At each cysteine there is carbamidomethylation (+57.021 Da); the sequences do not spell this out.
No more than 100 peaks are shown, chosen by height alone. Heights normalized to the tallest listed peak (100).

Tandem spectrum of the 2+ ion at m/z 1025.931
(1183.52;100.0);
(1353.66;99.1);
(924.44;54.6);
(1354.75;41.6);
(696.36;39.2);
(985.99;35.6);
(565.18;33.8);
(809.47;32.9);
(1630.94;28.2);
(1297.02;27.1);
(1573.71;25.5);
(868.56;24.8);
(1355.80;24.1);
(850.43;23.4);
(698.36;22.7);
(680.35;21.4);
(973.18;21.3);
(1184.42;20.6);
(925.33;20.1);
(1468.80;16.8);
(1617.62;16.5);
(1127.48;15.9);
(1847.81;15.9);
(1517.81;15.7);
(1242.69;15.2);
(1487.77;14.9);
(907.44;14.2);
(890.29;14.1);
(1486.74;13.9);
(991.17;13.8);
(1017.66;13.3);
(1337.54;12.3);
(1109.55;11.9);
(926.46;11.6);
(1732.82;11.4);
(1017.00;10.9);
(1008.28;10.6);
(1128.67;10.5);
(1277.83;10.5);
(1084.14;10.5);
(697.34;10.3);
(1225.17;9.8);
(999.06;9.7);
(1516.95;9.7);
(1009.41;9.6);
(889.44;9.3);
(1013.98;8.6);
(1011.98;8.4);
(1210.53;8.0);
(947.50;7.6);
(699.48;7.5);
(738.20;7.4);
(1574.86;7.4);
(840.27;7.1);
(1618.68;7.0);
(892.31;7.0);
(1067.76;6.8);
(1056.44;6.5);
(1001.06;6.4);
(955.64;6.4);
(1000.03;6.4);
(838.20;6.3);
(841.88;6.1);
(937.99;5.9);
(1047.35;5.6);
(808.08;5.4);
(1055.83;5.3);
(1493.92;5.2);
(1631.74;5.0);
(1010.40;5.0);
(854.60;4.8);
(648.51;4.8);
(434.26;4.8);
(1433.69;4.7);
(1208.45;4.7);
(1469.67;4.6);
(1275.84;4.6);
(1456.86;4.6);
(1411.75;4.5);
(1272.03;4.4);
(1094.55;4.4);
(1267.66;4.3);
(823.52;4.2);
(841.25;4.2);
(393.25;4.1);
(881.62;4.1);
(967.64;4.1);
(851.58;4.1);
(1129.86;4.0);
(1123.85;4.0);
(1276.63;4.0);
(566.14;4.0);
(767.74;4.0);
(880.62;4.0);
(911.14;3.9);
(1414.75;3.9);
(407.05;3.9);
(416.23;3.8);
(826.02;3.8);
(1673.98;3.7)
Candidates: {"ASDFGGYGLCVDIMMDDGK": "99%"}
PTMs: only the fixed ones
Formula: C86H131N21O31S3
Theoretical neutral mass: 2049.8482 Da
Matched intensity: 64%
Cleavages seen: 13 of 18
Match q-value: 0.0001
Species: Eubacterium limosum
Order not fixed by the main ion series: A1-D3, G8-L9, C10-V11, G18-K19
Annotated peaks: 1183.52: y10 | 1353.66: y12 | 924.44: y8 | 1354.75: y12 isotope | 696.36: y6 | 565.18: y5 | 809.47: y7 | 1630.94: y15 | 1573.71: y14 | 868.56: b9 | 850.43: b9-H2O | 698.36: b7 | 680.35: b7-H2O | 1184.42: y10 isotope | 925.33: y8 isotope | 1468.80: b14-H2O | 1617.62: b15 | 1127.48: b11 | 1847.81: b17 | 1242.69: b12 | 1487.77: b14 isotope | 907.44: y8-NH3 | 1486.74: b14 | 1337.54: b13-H2O | 1109.55: b11-H2O | 1732.82: b16 | 1017.00: precursor-H2O++ | 1128.67: b11 isotope | 697.34: y6 isotope | 1516.95: y13 | 889.44: y16++ | 699.48: b7 isotope | 1574.86: y14 isotope | 1618.68: b15 isotope | 434.26: y4 | 1469.67: b14-H2O isotope | 393.25: a4 | 851.58: b9-H2O isotope | 566.14: y5 isotope | 416.23: y4-H2O

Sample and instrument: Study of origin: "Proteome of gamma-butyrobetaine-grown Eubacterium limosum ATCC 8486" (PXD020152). The biological material was derived from Eubacterium limosum. Experimental condition: strain: ATCC 8486; genome: CP019962.1; material: cells; treatment: gamma-butyrobetaine as growth substrate; dose: 50 mM; medium: defined anaerobic low salt medium. Enzyme: trypsin. The peptides were measured on Orbitrap Fusion. Fragment tolerance: 0.5 m/z.